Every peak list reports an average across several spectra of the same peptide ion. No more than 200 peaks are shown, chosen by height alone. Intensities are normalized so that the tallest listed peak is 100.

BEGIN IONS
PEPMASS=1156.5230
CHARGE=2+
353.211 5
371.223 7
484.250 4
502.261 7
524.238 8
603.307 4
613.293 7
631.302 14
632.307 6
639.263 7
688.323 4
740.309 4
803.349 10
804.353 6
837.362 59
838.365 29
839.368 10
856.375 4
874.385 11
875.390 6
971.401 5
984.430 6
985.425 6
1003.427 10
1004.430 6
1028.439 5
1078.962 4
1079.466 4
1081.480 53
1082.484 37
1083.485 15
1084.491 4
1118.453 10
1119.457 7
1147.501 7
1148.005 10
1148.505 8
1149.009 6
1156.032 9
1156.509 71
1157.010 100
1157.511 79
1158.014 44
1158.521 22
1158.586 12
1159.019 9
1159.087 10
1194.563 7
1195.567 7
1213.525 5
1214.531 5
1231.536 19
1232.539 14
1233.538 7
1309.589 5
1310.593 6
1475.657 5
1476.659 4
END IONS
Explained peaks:
1157.010,precursor++ isotope
1157.511,precursor++ 2nd isotope
1156.509,precursor++
837.362,y7+
1081.480,y9+
1158.014,precursor++ 3rd isotope
1082.484,y9+ isotope
838.365,y7+ isotope
1231.536,b12+
1083.485,y9+ 2nd isotope
1232.539,b12+ isotope
631.302,b6+
874.385,b9+
1148.005,precursor-H2O++ isotope
1003.427,b10+
803.349,b8+
1118.453,b11+
839.368,y7+ 2nd isotope
1148.505,precursor-H2O++ 2nd isotope
524.238,y4+
1194.563,y10+
502.261,b5+
1119.457,b11+ isotope
371.223,b4+
1233.538,b12+ 2nd isotope
1147.501,precursor-H2O++
613.293,b6-H2O+
639.263,y5+
1195.567,y10+ isotope
984.430,y8+
632.307,b6+ isotope
875.390,b9+ isotope
1004.430,b10+ isotope
985.425,y8+ isotope
1149.009,precursor-H2O++ 3rd isotope
804.353,b8+ isotope
1310.593,y11+ isotope
353.211,b4-H2O+
1309.589,y11+
971.401,y17++
1213.525,b12-H2O+
1475.657,b14+
1214.531,b12-H2O+ isotope
688.323,b7+
484.250,b5-H2O+
1084.491,y9+ 3rd isotope
1476.659,b14+ isotope
856.375,b9-H2O+
603.307,a6+
740.309,y6+
Top candidate: GVTIMEGDAEDLPFPTDSFDR - 0.99
Chemical formula: C100H150N24O37S
Theoretical neutral mass: 2311.0314 Da
Bond coverage: 14 of 20
Order not fixed by the main ion series: G1-I4, S18-R21

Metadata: The origin of the sample is Zea mays. Fragmentation by CID.